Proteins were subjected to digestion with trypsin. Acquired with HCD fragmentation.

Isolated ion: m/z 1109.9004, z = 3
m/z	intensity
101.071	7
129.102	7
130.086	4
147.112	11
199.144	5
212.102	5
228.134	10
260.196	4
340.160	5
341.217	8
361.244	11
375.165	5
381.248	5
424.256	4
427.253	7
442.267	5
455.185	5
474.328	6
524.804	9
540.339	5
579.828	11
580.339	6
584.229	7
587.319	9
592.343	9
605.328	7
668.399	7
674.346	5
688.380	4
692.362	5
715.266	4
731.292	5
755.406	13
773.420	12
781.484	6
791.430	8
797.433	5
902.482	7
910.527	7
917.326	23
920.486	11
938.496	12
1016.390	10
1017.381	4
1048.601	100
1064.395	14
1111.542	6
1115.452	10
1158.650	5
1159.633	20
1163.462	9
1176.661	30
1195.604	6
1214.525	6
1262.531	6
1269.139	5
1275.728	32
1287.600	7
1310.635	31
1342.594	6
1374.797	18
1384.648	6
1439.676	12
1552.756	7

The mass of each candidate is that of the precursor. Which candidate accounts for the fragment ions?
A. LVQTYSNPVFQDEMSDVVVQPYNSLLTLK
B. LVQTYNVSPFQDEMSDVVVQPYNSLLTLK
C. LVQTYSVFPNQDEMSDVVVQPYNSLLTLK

Pick C, LVQTYSVFPNQDEMSDVVVQPYNSLLTLK. Matched b and y ions per candidate: 13 for A, 12 for B and 17 for C.

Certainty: very strong
Interpreted peaks: 1048.601 is y9; 1275.728 is y11; 1176.661 is y10; 1159.633 is y10-NH3; 1374.797 is y12; 938.496 is b8; 773.420 is b7-H2O; 920.486 is b8-H2O; 579.828 is y10-H2O^2+; 361.244 is y3; 147.112 is y1; 228.134 is internal VQ; 587.319 is b5-H2O; 524.804 is y9^2+; 341.217 is b3; 791.430 is b7; 584.229 is internal PNQDE; 129.102 is y1-H2O; 605.328 is b5; 101.071 is Imm-Q; 474.328 is y4; 1195.604 is y21^2+; 212.102 is internal PN; 674.346 is b6-H2O; 692.362 is b6; 375.165 is internal PYN; 199.144 is internal VV; 1269.139 is y22^2+; 455.185 is internal PNQD; 340.160 is internal PNQ; 1158.650 is y10-H2O; 442.267 is b4; 424.256 is b4-H2O; 715.266 is internal PNQDEM; 260.196 is y2; 130.086 is y1-NH3